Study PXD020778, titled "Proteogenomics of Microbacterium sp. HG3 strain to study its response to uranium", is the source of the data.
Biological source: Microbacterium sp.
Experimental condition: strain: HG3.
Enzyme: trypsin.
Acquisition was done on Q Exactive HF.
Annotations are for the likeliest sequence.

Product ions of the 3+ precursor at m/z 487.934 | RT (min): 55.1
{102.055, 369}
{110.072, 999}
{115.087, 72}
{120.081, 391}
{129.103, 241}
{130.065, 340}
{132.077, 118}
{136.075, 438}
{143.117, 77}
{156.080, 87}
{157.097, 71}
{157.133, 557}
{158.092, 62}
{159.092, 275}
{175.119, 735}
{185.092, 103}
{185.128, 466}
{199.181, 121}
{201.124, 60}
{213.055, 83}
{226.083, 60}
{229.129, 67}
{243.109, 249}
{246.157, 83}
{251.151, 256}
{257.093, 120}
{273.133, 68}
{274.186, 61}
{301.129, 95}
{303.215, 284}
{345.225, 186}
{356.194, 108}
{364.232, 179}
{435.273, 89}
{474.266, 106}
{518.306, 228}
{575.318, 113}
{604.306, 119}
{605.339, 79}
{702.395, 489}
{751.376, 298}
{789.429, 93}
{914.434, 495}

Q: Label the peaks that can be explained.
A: 175.119 y1 +R, 303.215 y2 +K, 604.306 y5 +DGE, 751.376 y6 +F, 914.434 y7 +Y, 185.128 b2 +IA, 158.092 y1-NH3, 157.133 a2, 251.151 int(LH), 273.133 int(HY-CO), 301.129 int(HY), 364.232 int(LLH), 435.273 int(ALLH), 102.055 imm. E, 110.072 imm. H, 120.081 imm. F, 136.075 imm. Y

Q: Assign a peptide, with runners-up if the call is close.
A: IALLHYFDGEKR
Conf.: 0.99
Alternatives: n/a
Further peaks fit a co-eluting peptide: NQLISEAETEVAR [z=3] - 243.109 b2, 246.157 y2, 345.225 y3, 356.194 b3, 474.266 y4, 575.318 y5